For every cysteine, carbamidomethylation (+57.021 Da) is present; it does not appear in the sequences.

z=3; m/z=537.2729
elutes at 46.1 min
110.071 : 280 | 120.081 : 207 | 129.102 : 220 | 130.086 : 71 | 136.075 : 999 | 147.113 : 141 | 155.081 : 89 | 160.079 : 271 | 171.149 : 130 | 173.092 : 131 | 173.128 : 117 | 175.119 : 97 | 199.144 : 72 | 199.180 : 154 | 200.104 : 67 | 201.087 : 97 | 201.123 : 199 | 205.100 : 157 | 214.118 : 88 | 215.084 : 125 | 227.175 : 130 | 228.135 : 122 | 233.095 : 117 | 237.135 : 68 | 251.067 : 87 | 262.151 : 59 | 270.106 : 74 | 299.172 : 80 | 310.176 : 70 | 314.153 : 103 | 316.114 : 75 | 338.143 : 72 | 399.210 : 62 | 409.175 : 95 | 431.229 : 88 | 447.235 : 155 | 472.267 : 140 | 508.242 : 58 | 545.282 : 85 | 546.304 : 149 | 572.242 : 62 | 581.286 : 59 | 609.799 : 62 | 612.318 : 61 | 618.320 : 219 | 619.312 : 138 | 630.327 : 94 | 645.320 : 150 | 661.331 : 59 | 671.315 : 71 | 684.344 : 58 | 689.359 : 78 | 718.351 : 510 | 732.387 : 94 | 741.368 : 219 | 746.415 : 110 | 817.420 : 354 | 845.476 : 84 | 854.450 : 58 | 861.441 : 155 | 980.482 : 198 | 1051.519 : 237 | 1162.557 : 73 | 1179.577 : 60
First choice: MTVVQAYVGDVHYK (confidence 99%)
Mods: none | Elemental formula: C73H112N18O21S | Theoretical neutral mass: 1608.7970 Da | Intensity explained: 60% | Bond coverage: 11 of 13 | Order not shown by the fragments: M1-T2
Matched peaks: 147.113 y1 +K | 310.176 y2 +Y | 447.235 y3 +H | 546.304 y4 +V | 661.331 y5 +D | 718.351 y6 +G | 817.420 y7 +V | 980.482 y8 +Y | 1051.519 y9 +A | 1179.577 y10 +Q | 689.359 y12²⁺ +VV | 233.095 b2 +MT | 431.229 b4 +VV | 630.327 b6 +QA | 129.102 y1-H2O | 130.086 y1-NH3 | 1162.557 y10-NH3 | 581.286 y10-H2O²⁺ | 215.084 b2-H2O | 314.153 b3-H2O | 612.318 b6-H2O | 205.100 a2 | 171.149 internal-VV-CO | 173.128 internal-TV-CO | 199.144 internal-VV | 200.104 internal-QA | 201.123 internal-TV | 228.135 internal-VQ | 237.135 internal-VH | 299.172 internal-VQA | 110.071 H immonium | 136.075 Y immonium
Probable second peptide in the scan: ARPFPDGLAEDIDKGEVSAR, charge 4, m/z 536.52; its peaks: 175.119 y1 | 472.267 b4 | 618.320 y6 | 684.344 b6 | 741.368 b7 | 746.415 y7 | 854.450 b8 | 861.441 y8

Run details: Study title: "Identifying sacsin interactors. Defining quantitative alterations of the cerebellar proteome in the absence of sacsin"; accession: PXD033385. Species in the dataset: Homo sapiens and Mus musculus. Sample conditions: strain: C57BL/6; material: cerebellum; genotype: wild type; extract: whole tissue lysate (8 M urea); method: Orbitrap Exploris 480. Enzyme: trypsin. Fragmentation by HCD.